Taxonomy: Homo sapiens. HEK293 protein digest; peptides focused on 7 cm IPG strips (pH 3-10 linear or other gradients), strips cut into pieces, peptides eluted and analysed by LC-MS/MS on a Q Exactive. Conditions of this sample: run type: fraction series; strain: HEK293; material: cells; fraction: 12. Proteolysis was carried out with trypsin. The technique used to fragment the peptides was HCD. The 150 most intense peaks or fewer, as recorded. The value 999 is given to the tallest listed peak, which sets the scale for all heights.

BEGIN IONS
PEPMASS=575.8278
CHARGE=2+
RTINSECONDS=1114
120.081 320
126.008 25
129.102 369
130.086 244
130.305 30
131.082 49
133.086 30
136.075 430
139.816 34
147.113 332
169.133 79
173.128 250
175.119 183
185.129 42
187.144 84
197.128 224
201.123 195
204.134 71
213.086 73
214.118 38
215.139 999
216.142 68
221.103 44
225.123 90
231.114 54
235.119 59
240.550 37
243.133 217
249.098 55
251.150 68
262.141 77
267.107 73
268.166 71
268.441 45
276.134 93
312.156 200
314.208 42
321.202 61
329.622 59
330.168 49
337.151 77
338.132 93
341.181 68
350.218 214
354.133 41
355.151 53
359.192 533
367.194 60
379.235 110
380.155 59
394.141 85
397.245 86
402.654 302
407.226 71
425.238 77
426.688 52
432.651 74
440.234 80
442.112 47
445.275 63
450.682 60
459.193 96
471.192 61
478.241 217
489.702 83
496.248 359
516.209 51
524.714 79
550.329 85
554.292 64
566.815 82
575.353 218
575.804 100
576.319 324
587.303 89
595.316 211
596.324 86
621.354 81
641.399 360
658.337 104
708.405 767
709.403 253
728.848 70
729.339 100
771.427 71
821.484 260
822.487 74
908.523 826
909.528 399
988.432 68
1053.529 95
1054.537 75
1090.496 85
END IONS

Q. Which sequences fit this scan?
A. Q[Deamidated]LSILVHPDK - secure, 99%

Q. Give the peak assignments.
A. 129.102 is y(1)-H2O, 130.086 is y(1)-NH3, 147.113 is y(1), 173.128 is int. LS-CO, 201.123 is int. LS, 213.086 is int. PD, 215.139 is a(2), 216.142 is a(2) iso1, 225.123 is b(2)-H2O, 235.119 is int. HP, 243.133 is b(2), 262.141 is y(2), 312.156 is b(3)-H2O, 314.208 is int. LSI, 330.168 is b(3), 341.181 is y(3)-H2O, 350.218 is int. LVH, 359.192 is y(3), 425.238 is b(4)-H2O, 478.241 is y(4)-H2O, 496.248 is y(4), 566.815 is parent-H2O²⁺, 595.316 is y(5), 596.324 is y(5) iso1, 708.405 is y(6), 709.403 is y(6) iso1, 821.484 is y(7), 822.487 is y(7) iso1, 908.523 is y(8), 909.528 is y(8) iso1

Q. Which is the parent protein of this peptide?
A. DnaJ homolog subfamily C member 8 (DNAJC8, O75937), residues 79 to 88.

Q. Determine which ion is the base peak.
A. Identity of m/z 215.139: a(2) - the first 2 residues (QL), charge 1+, minus CO.

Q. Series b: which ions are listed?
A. b2 and b3.

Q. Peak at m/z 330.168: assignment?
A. mz=330.168; ion=b(3); description=the first 3 residues (QLS), charge 1+